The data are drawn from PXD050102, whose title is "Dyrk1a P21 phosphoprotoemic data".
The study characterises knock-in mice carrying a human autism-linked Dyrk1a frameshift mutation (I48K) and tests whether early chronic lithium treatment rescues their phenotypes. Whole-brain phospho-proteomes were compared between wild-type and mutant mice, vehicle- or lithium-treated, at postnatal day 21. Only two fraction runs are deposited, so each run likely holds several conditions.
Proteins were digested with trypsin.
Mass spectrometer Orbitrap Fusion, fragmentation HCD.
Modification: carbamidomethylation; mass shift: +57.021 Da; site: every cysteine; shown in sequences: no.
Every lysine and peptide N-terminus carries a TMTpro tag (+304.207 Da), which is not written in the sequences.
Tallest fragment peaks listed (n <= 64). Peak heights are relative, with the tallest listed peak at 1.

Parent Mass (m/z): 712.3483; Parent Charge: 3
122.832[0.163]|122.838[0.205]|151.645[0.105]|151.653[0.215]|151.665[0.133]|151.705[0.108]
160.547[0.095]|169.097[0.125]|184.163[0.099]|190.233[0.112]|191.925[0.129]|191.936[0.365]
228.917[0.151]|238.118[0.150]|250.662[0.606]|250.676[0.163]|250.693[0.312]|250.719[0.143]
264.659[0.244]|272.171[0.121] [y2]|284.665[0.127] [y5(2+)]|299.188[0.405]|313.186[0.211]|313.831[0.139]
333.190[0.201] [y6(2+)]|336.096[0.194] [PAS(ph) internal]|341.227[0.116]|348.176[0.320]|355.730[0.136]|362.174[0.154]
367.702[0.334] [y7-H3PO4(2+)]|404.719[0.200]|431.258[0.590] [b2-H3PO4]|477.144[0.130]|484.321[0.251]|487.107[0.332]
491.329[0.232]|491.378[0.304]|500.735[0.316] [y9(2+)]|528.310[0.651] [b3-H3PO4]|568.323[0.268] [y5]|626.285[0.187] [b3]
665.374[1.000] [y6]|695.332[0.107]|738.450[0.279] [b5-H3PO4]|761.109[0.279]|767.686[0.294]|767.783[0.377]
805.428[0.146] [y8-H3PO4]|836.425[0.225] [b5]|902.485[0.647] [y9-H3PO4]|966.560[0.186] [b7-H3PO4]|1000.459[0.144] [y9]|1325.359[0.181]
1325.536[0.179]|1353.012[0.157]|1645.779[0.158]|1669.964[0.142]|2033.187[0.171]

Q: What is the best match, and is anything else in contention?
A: GS(ph)PPLLDAPAS(ph)PPQAPR
Conf.: 0.99
Other candidates: n/a

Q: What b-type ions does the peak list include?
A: b3 and b5.

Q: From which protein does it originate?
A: Membrane-associated phosphatidylinositol transfer protein 3 (Pitpnm3, Q3UHE1), residues 494 to 510.

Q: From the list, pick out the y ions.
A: y2, y5, y6 and y9.

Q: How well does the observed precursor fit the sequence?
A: Expected m/z 712.3468; deviation +2.1 ppm.